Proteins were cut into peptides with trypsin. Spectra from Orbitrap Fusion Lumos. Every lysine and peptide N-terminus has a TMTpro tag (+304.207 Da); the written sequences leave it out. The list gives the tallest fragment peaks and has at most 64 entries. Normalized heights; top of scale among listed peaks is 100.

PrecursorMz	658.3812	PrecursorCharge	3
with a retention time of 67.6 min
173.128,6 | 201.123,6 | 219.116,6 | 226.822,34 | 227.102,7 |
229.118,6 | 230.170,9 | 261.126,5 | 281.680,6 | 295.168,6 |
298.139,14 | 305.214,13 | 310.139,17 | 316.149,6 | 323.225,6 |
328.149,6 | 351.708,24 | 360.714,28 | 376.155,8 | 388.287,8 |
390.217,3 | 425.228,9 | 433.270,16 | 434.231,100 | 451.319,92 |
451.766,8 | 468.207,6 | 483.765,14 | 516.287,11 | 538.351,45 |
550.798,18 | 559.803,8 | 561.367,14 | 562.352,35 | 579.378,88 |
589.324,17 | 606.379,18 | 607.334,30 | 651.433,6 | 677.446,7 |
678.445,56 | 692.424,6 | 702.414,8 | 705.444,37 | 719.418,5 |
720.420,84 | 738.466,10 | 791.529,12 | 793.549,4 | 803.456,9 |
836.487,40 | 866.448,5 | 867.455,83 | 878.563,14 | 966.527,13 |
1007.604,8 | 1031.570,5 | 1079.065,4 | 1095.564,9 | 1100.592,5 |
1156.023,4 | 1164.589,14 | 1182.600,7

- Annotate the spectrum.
  451.319 = y1, 579.378 = y2, 678.445 = y3, 791.529 = y4, 878.563 = y5, 1007.604 = y6, 433.270 = b1, 607.334 = b3, 720.420 = b4, 867.455 = b5, 966.527 = b6, 1095.564 = b7, 1182.600 = b8, 561.367 = y2-H2O, 562.352 = y2-NH3, 281.680 = y2-NH3^2, 589.324 = b3-H2O, 702.414 = b4-H2O, 803.456 = b5-CH4SO, 1031.570 = b7-CH4SO, 1164.589 = b8-H2O, 692.424 = a4, 173.128 = internal-SL-CO, 201.123 = internal-SL, 229.118 = internal-VE, 261.126 = internal-LM[Oxidation], 298.139 = internal-VES-H2O, 316.149 = internal-VES, 376.155 = internal-M[Oxidation]VE, 305.214 = cleaved tag

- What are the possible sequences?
  QSSLM[Oxidation]VESLVQK
Confidence in the match: high, 99%

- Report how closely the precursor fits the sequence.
  Computed m/z 658.3793, giving +2.9 ppm error.

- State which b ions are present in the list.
  b1, b3, b4, b5, b6, b7 and b8.